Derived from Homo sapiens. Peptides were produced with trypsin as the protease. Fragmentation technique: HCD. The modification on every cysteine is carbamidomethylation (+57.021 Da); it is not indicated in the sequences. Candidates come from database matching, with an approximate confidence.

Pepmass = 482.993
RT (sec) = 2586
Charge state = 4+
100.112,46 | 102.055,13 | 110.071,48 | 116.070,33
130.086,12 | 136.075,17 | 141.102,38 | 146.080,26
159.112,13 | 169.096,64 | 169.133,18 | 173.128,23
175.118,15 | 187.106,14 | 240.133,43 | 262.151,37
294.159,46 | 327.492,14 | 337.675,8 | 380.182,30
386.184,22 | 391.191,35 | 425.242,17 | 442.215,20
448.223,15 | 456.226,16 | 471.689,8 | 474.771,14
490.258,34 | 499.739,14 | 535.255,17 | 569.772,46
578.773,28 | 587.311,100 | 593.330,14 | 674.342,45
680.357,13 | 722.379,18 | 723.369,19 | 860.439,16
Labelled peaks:
ion	m/z
y1 +R	175.118
y2 +S	262.151
y3 +E	391.191
y4 +V	490.258
y5 +P	587.311
y5^2+	294.159
y6 +S	674.342
y6^2+	337.675
y8 +SV	860.439
b2 +PA	169.096
b3 +A	240.133
b10^2+	456.226
b11^2+ +S	499.739
b12^2+ +A	535.255
b13^2+ +S	578.773
b13^3+	386.184
b15^3+ +VS	448.223
b13-H2O^2+	569.772
a2	141.102
SV-CO internal	159.112
SV internal	187.106
E immonium	102.055
H immonium	110.071
Sequence: PAAPAAHSAHSASVSPVESR (prob. 99%)
PTMs: none | Theoretical neutral mass: 1927.9500 Da | Share of listed intensity explained: 68% | Protein match: Splicing factor, suppressor of white-apricot homolog (SFSWAP, Q12872) | Neutral mass: 1927.943 Da | Residues whose order the peaks leave open: P1-A2, P4-H10